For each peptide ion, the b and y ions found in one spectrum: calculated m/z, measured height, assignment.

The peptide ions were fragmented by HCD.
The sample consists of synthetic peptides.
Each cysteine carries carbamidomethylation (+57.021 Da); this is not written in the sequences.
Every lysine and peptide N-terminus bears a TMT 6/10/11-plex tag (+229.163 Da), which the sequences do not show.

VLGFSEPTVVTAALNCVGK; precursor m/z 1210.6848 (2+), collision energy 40
1774.957; 2 y15 | 1614.930; 2 b14
1558.882; 13 y13 | 1501.846; 6 b13
1461.830; 2 y12 | 1430.809; 4 b12
1360.782; 7 y11 | 1359.772; 6 b11
1261.714; 13 y10 | 1258.724; 11 b10
1162.645; 21 y9 | 1159.656; 18 b9
1061.598; 27 y8 | 1060.588; 22 b8
990.560; 20 y7 | 959.540; 6 b7
919.523; 23 y6 | 862.487; 74 b6
844.466; 14 y14++ | 806.439; 33 y5
733.445; 41 b5 | 692.396; 27 y4
646.413; 47 b4 | 532.366; 22 y3
499.344; 59 b3 | 442.323; 51 b2
433.297; 60 y2 | 376.276; 28 y1
329.239; 100 b1

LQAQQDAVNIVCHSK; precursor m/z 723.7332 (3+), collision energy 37
1409.795; 3 b11 | 1371.725; 1 y10
1310.727; 6 b10 | 1197.642; 35 b9
1185.661; 3 y8 | 1086.593; 16 y7
1083.600; 23 b8 | 984.531; 66 b7
972.550; 9 y6 | 913.494; 58 b6
897.462; 3 b14++ | 859.466; 49 y5
798.467; 15 b5 | 760.397; 78 y4
670.409; 72 b4 | 628.853; 2 y9++
600.367; 60 y3 | 593.334; 2 y8++
543.800; 6 y7++ | 542.350; 42 b3
486.779; 4 y6++ | 471.313; 47 b2
463.308; 100 y2 | 430.237; 9 y5++
380.702; 20 y4++ | 376.276; 38 y1
343.254; 18 b1 | 300.687; 21 y3++

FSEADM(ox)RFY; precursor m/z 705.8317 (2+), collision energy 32
1034.425; 2 y8 | 926.413; 2 b6
818.350; 2 y6 | 779.377; 100 b5
664.350; 9 b4 | 632.286; 25 y4
615.295; 2 b8++ | 593.313; 10 b3
541.761; 5 b7++ | 485.251; 4 y3
464.271; 6 b2 | 377.239; 9 b1
329.150; 5 y2 | 182.081; 2 y1

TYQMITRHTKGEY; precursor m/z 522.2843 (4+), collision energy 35
963.510; 4 y6 | 878.456; 1 y12++
866.464; 1 b5 | 826.451; 4 y5
796.924; 4 y11++ | 753.380; 19 b4
732.895; 55 y10++ | 725.403; 9 y4
667.375; 81 y9++ | 635.685; 16 b12+++
630.840; 5 b8++ | 622.340; 64 b3
610.833; 100 y8++ | 592.671; 5 b11+++
573.664; 5 b10+++ | 562.310; 7 b7++
560.309; 9 y7++ | 494.281; 64 b2
488.933; 4 y10+++ | 482.258; 4 y6++
445.252; 4 y9+++ | 407.558; 1 y8+++
331.218; 36 b1 | 182.081; 16 y1